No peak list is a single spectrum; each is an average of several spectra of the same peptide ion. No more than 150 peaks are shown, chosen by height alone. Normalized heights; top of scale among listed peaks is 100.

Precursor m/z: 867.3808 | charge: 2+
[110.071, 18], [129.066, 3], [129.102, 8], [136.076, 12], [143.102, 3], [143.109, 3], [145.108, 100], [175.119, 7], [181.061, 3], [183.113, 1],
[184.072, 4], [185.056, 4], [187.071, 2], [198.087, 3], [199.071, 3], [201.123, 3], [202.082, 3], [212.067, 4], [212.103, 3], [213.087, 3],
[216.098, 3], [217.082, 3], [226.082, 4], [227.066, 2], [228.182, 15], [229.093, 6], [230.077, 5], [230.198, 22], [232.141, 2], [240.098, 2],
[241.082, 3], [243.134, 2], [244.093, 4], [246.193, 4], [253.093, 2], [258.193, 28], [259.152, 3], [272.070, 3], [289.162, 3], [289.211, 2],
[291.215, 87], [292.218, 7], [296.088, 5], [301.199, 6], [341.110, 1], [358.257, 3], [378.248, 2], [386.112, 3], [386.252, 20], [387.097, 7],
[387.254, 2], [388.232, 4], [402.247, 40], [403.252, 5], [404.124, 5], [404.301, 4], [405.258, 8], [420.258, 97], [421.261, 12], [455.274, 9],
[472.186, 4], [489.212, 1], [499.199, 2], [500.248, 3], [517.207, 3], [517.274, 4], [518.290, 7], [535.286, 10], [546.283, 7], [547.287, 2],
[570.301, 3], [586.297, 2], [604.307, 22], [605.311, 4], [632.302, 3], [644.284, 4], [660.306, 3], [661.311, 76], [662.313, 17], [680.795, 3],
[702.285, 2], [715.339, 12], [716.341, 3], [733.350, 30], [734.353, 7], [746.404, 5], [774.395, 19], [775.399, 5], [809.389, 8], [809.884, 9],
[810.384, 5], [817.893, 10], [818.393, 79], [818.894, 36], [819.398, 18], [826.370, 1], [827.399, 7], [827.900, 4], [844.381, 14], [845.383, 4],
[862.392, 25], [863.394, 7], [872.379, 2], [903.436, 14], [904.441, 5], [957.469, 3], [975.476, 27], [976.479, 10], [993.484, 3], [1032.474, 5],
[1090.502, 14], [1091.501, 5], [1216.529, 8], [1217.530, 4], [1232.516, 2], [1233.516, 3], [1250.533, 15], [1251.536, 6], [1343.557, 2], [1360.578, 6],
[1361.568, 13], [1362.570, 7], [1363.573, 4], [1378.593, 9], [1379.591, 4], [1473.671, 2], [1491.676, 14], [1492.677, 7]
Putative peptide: (itraq4)-IQC(cam)DIEES(ph)DEK(itraq4) (prob. 99%)
Chemical formula: C62[13C]6H113N16[15N]2O30PS
Share of listed intensity explained: 72%
Backbone bonds with an ion: 10 of 10
Order taken from the database: none
Labelled peaks: 291.22 y1, 420.26 y2, 535.29 y3, 702.29 y4, 258.19 b1, 386.25 b2, 546.28 b3, 661.31 b4, 774.40 b5, 903.44 b6, 1032.47 b7, 402.25 y2-H2O, 517.27 y3-H2O, 604.31 y4-H3PO4, 733.35 y5-H3PO4, 862.39 y6-H3PO4, 975.48 y7-H3PO4, 1090.50 y8-H3PO4, 1250.53 y9-H3PO4, 1378.59 y10-H3PO4, 644.28 b4-NH3, 1216.53 b9-H3PO4, 230.20 a1, 358.26 a2, 518.29 a3, 746.40 a5, 818.39 precursor-H3PO4(2+), 243.13 int. IE, 404.12 int. QC(cam)D, 517.21 int. QC(cam)DI, 145.11 cleaved tag, 292.22 y1 iso1, 387.25 b2 iso1, 403.25 y2-H2O iso1, 421.26 y2 iso1, 547.29 b3 iso1, 605.31 y4-H3PO4 iso1, 662.31 b4 iso1, 734.35 y5-H3PO4 iso1, 775.40 b5 iso1, 818.89 precursor-H3PO4(2+) iso1, 819.40 precursor-H3PO4(2+) iso2, 863.39 y6-H3PO4 iso1, 904.44 b6 iso1, 976.48 y7-H3PO4 iso1, 1091.50 y8-H3PO4 iso1, 1217.53 b9-H3PO4 iso1, 1251.54 y9-H3PO4 iso1, 1379.59 y10-H3PO4 iso1

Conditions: The biological source of the sample is Plasmodium falciparum. Precursors were fragmented using HCD.